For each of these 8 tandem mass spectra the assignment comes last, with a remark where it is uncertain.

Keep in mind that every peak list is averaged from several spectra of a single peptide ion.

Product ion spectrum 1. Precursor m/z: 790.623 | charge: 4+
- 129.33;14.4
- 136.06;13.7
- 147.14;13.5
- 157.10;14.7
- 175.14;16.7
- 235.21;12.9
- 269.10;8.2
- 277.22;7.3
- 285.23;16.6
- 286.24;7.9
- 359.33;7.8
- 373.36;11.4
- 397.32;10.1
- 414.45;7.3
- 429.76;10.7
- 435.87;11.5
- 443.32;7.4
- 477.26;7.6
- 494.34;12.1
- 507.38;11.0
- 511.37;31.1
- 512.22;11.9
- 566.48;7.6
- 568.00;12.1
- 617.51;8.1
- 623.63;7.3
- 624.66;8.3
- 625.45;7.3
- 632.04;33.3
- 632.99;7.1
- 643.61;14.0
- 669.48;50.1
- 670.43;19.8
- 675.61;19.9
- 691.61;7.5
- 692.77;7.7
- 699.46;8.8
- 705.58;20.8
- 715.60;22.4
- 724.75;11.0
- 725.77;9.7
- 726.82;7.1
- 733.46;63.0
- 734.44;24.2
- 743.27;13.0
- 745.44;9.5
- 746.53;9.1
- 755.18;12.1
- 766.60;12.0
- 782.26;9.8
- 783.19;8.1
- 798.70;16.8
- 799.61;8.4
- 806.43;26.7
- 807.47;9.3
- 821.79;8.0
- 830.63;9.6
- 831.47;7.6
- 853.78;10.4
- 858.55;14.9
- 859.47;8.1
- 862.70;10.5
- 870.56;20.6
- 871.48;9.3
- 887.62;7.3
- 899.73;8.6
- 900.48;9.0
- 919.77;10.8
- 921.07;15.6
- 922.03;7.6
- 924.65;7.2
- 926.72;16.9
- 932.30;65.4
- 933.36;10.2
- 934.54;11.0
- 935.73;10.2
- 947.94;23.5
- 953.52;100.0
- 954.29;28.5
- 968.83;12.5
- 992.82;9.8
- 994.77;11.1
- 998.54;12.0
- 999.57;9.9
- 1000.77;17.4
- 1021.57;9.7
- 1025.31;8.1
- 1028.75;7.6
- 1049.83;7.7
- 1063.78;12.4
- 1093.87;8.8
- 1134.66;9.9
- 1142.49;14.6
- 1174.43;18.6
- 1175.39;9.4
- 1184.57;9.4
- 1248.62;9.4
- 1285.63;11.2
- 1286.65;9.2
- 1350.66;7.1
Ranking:
  SSQPGNQNPHLYIQFVTSYQHPEGQM(+15.99)R | 99%
Theoretical neutral mass: 3158.4628 Da; Bonds covered: 13 of 26
What each peak is:
m/z 136.06: imm Y
m/z 147.14: a2
m/z 157.10: b2-H2O or y1-H2O
m/z 175.14: y1 or b2
m/z 285.23: b3-H2O
m/z 435.87: y7++
m/z 507.38: y4
m/z 675.61: y11++
m/z 699.46: b7
m/z 733.46: y6
m/z 734.44: y6 M+1
m/z 798.70: y13++
m/z 862.70: y14++
m/z 870.56: y7
m/z 871.48: y7 M+1
m/z 921.07: y23+++
m/z 953.52: y24+++
m/z 998.54: y8
m/z 1000.77: y16++
m/z 1174.43: y19++
m/z 1248.62: y10

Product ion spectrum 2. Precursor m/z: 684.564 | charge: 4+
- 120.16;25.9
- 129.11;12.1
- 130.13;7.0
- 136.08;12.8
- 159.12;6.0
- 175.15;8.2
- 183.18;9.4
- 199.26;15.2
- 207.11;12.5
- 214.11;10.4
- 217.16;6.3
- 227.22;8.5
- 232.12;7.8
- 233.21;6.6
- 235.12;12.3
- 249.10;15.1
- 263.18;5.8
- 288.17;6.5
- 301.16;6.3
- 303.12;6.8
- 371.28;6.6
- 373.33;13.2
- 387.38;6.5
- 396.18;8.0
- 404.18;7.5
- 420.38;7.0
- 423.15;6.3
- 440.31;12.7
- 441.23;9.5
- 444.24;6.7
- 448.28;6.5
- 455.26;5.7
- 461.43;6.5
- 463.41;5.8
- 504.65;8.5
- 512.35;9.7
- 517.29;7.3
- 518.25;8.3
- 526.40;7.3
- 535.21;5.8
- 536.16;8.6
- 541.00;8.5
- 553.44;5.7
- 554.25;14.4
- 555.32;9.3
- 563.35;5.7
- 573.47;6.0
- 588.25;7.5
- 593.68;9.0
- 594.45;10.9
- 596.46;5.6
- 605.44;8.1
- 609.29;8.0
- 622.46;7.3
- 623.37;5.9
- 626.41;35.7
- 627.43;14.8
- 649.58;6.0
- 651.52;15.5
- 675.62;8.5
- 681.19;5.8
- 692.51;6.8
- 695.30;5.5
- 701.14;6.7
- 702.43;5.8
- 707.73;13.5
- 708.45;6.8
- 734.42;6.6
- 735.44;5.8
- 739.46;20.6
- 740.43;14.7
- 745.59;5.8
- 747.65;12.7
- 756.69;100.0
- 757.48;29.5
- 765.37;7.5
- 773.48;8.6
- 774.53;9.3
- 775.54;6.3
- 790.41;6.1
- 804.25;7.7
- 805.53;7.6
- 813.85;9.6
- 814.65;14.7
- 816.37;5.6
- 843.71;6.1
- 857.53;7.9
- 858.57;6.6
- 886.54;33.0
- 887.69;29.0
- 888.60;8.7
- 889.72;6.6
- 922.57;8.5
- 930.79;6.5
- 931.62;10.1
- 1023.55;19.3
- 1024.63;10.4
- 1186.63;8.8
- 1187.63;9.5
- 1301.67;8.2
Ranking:
  TM(+15.99)FSAFSSSFDPLDYHFIWHQR | 99%
Theoretical neutral mass: 2734.2275 Da; Bonds covered: 13 of 21
What each peak is:
m/z 120.16: imm F
m/z 136.08: imm Y
m/z 159.12: imm W
m/z 175.15: y1
m/z 249.10: b2
m/z 396.18: b3
m/z 440.31: y3
m/z 455.26: a4
m/z 504.65: y11+++
m/z 512.35: y7++
m/z 554.25: b5
m/z 626.41: y4
m/z 627.43: y4 M+1
m/z 651.52: y9++
m/z 739.46: y5
m/z 756.69: y11++
m/z 813.85: y12++
m/z 886.54: y6
m/z 1023.55: y7
m/z 1024.63: y7 M+1
m/z 1186.63: y8
m/z 1301.67: y9

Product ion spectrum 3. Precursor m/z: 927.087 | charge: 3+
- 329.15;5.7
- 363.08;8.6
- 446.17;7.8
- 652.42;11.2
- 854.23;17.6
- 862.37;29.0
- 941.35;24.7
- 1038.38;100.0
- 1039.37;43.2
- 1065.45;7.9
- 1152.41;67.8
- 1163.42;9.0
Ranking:
  SM(+15.99)Q(+0.98)TDKPFLSSTSTVNPSSSSDTTEK | 50%
  SM(+15.99)QTDKPFLSSTSTVN(+0.98)PSSSSDTTEK | 5%
What each peak is for the leading candidate:
m/z 854.23: y8
m/z 862.37: b16-H2O++
m/z 941.35: y9
m/z 1038.38: y10
m/z 1039.37: y10 M+1
m/z 1065.45: b9
m/z 1152.41: y11 or b10

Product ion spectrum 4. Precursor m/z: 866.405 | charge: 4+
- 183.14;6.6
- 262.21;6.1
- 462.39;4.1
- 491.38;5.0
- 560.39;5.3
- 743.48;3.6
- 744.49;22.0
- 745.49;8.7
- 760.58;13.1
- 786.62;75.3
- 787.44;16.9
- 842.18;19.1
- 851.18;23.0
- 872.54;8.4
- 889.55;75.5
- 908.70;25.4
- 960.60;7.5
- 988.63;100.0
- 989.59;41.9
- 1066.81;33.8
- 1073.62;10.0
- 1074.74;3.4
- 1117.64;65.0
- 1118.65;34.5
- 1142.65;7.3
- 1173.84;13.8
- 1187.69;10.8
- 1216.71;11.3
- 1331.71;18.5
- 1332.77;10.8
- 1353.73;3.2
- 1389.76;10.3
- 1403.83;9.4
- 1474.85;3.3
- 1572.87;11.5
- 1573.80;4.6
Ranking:
  RYGIVNGEVEVDGVC(+57.02)DEPASENTVEGKEPDAK | 90%
Theoretical neutral mass: 3461.5893 Da; Bonds covered: 13 of 31
What each peak is:
m/z 462.39: a4
m/z 743.48: b7-NH3
m/z 744.49: y7
m/z 745.49: y7 M+1
m/z 760.58: b7
m/z 786.62: y15++
m/z 842.18: y16-H2O++
m/z 851.18: y16++
m/z 872.54: b8-NH3
m/z 889.55: b8
m/z 908.70: y17++
m/z 960.60: a9
m/z 988.63: b9 or y18++
m/z 1066.81: y20++
m/z 1073.62: y10
m/z 1074.74: y10 M+1
m/z 1117.64: b10
m/z 1118.65: b10 M+1
m/z 1173.84: y22++
m/z 1187.69: y11
m/z 1216.71: b11
m/z 1331.71: b12
m/z 1332.77: b12 M+1
m/z 1403.83: y13
m/z 1474.85: y14

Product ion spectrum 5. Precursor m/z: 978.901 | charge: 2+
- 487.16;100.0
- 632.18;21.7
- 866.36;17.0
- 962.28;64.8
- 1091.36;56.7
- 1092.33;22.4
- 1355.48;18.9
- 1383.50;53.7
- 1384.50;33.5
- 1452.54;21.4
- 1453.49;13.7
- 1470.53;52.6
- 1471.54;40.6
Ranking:
  TREEDSEDEYESPENK | 90%
Theoretical neutral mass: 1955.7868 Da; Bonds covered: 4 of 15; Protein: DNA-directed RNA polymerase subunit beta'' (rpoC2, P16025); Taxon: Zea mays
What each peak is:
m/z 487.16: y4
m/z 866.36: y7
m/z 962.28: b8
m/z 1091.36: b9
m/z 1092.33: b9 M+1
m/z 1355.48: a11
m/z 1383.50: b11
m/z 1384.50: b11 M+1
m/z 1452.54: b12-H2O
m/z 1470.53: b12
m/z 1471.54: b12 M+1

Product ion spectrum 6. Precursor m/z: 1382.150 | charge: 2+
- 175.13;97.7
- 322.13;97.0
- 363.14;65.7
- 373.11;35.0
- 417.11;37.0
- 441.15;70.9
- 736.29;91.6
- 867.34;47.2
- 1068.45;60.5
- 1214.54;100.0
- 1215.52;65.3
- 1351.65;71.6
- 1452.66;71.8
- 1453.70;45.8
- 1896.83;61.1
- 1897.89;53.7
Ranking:
  TFNEFLDPLAYTHFTTEGEVEFR | 90%
Theoretical neutral mass: 2762.2864 Da; Bonds covered: 8 of 22
What each peak is:
m/z 175.13: y1
m/z 322.13: y2
m/z 363.14: b3
m/z 736.29: y6
m/z 867.34: b7
m/z 1214.54: y10
m/z 1215.52: y10 M+1
m/z 1351.65: y11
m/z 1452.66: y12
m/z 1453.70: y12 M+1
m/z 1896.83: y16
m/z 1897.89: y16 M+1

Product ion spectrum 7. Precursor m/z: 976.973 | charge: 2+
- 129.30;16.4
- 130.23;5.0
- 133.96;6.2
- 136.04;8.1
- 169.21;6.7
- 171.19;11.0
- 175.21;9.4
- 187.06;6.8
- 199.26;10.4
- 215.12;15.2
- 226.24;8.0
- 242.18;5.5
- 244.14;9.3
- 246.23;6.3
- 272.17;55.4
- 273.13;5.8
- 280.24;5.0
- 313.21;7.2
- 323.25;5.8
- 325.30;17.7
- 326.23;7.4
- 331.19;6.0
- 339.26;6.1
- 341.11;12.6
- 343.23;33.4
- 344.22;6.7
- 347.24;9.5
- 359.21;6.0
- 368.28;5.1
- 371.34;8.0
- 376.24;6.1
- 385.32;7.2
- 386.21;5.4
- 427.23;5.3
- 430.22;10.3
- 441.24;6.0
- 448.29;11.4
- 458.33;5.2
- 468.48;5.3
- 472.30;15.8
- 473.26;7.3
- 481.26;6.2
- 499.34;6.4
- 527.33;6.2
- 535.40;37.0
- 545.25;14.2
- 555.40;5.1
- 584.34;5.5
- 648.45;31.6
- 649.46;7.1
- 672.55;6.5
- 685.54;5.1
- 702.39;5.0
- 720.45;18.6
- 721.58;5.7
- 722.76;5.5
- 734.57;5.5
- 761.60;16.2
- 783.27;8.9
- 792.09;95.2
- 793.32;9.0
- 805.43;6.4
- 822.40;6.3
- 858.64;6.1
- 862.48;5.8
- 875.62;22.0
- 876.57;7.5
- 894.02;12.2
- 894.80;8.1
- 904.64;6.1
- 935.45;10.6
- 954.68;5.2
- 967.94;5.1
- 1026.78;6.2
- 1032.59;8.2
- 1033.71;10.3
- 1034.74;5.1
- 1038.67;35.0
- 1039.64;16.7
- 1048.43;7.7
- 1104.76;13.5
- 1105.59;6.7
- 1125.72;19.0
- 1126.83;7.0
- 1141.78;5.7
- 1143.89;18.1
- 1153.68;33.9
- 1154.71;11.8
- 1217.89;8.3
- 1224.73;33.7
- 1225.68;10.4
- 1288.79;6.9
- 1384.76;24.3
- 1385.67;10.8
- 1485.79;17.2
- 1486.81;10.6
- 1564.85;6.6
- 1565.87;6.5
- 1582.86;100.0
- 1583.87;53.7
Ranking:
  VN(+0.98)GVPTC(+57.02)ADYNLLSTTAR | 99%
Theoretical neutral mass: 1951.9309 Da; Bonds covered: 16 of 17
What each peak is:
m/z 136.04: imm Y
m/z 175.21: y1
m/z 215.12: b2
m/z 244.14: a3
m/z 246.23: y2
m/z 272.17: b3
m/z 343.23: a4
m/z 347.24: y3
m/z 371.34: b4
m/z 448.29: y4
m/z 468.48: b5
m/z 535.40: y5
m/z 648.45: y6
m/z 649.46: y6 M+1
m/z 761.60: y7
m/z 792.09: y14++
m/z 858.64: y8-NH3
m/z 875.62: y8
m/z 876.57: y8 M+1
m/z 1038.67: y9
m/z 1039.64: y9 M+1
m/z 1153.68: y10
m/z 1154.71: y10 M+1
m/z 1224.73: y11
m/z 1225.68: y11 M+1
m/z 1288.79: b12-NH3
m/z 1384.76: y12
m/z 1385.67: y12 M+1
m/z 1485.79: y13
m/z 1486.81: y13 M+1
m/z 1564.85: y14-H2O
m/z 1582.86: y14
m/z 1583.87: y14 M+1

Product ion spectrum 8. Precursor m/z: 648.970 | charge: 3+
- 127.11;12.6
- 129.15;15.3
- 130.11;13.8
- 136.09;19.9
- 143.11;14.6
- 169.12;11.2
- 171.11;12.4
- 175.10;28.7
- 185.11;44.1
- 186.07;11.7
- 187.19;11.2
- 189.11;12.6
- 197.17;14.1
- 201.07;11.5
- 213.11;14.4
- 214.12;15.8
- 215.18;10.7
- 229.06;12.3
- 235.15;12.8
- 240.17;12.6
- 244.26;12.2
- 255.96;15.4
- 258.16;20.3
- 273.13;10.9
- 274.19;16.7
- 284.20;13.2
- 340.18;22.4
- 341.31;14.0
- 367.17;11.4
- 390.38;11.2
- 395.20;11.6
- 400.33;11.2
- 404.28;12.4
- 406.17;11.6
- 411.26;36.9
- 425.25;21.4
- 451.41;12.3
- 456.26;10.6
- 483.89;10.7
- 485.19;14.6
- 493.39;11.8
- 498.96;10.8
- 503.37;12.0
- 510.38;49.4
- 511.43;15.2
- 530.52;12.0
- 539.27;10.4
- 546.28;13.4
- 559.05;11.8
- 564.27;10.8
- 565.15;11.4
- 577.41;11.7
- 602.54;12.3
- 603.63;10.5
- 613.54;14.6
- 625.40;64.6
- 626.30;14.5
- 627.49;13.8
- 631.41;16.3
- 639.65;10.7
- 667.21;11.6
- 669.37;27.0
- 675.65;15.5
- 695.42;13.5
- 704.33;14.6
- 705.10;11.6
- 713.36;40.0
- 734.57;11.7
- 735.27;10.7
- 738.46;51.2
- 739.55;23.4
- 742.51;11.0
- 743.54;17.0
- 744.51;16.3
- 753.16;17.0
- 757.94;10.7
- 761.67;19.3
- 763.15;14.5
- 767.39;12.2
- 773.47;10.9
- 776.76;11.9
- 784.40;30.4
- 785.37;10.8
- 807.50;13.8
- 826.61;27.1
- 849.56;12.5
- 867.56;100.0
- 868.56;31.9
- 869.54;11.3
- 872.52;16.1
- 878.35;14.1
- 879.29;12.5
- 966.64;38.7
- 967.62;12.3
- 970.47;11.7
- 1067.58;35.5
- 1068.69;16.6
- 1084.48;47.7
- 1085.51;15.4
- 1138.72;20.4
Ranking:
  TSSM(+15.99)N(+0.98)GPDATVELDVHVR | 99%
Theoretical neutral mass: 1943.8895 Da; Bonds covered: 12 of 17
What each peak is:
m/z 171.11: b2-H2O
m/z 175.10: y1
m/z 189.11: b2
m/z 258.16: b3-H2O
m/z 274.19: y2
m/z 411.26: y3
m/z 510.38: y4
m/z 511.43: y4 M+1
m/z 625.40: y5
m/z 626.30: y5 M+1
m/z 704.33: y13++
m/z 738.46: y6
m/z 739.55: y6 M+1
m/z 867.56: y7
m/z 868.56: y7 M+1
m/z 878.35: b9
m/z 966.64: y8
m/z 967.62: y8 M+1
m/z 1067.58: y9
m/z 1068.69: y9 M+1
m/z 1138.72: y10

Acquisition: Source species: Zea mays. Fragmented by HCD. Fragments were measured at unit resolution, so match them within 0.5 m/z.